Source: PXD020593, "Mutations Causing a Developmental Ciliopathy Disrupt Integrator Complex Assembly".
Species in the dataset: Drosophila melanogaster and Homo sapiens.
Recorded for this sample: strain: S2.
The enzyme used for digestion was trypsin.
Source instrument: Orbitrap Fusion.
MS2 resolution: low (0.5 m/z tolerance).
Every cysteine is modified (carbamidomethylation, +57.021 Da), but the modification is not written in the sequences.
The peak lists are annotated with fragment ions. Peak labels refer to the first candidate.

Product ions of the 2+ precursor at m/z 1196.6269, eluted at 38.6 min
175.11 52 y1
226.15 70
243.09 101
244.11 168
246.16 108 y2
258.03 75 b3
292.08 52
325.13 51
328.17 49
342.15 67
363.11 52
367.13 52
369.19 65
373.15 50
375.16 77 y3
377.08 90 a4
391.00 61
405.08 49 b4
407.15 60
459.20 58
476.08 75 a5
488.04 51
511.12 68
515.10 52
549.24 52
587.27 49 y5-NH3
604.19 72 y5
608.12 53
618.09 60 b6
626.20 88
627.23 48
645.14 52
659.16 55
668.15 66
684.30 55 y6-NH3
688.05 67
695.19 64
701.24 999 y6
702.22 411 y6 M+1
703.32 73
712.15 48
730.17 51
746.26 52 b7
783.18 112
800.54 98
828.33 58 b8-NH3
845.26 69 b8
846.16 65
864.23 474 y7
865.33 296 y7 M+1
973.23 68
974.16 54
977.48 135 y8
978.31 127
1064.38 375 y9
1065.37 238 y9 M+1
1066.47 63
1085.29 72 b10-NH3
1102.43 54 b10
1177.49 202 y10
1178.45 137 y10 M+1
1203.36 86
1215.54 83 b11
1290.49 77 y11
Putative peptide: LSGFVNQVEQLLSLYPTQEAR (confidence 99%)
Molecular formula: C107H170N28O34
Calculated mass: 2391.2434 Da
Precursor error: -1.7 ppm
Explained intensity: 64%
Bonds covered: 15 of 20
Source protein: Gag protein (gag, O96739)
Protein's organism: Drosophila melanogaster
Measured neutral mass: 2391.239 Da